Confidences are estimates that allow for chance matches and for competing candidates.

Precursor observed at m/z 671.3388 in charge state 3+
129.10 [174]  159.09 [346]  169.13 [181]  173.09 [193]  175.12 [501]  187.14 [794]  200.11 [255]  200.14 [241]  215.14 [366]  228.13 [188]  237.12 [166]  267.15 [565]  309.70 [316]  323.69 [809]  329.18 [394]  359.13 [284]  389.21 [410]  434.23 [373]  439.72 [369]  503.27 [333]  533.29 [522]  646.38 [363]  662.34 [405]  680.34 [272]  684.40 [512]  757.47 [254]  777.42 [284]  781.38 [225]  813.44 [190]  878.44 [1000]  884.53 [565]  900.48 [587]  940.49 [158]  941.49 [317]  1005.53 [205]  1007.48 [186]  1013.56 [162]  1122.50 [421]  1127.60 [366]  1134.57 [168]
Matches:
* [Carbamyl]-RPHVIMLDEPTNYLDR (0.90)
Molecular formula: C87H138N26O27S
Theoretical neutral mass: 2010.9945 Da
Mass error: +0.0 ppm
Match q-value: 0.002
From protein: Elongation factor 3 (A0A0F7SH72)
Location: 910-925
Taxon: Phaffia rhodozyma
Peak assignments: 175.12: y1 | 200.11: b1 | 267.15: b4++ | 323.69: b5++ | 389.21: b6++ | 434.23: b3 | 439.72: y7++ | 503.27: b8++ | 533.29: b4 | 646.38: b5 | 680.34: y5 | 777.42: b6 | 781.38: y6 | 878.44: y7 | 1005.53: b8 | 1007.48: y8 | 1122.50: y9 | 1134.57: b9

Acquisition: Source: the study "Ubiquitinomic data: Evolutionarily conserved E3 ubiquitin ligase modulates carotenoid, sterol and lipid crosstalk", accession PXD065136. Derived from Phaffia rhodozyma. Experimental condition: strain: CBS 6938; material: cells; time: 12 h culture; extract: K-ε-GG ubiquitin remnant peptide enrichment. Enzymatic digestion was performed using trypsin. The mass spectrometer used was Q Exactive HF-X, with HCD as the fragmentation method.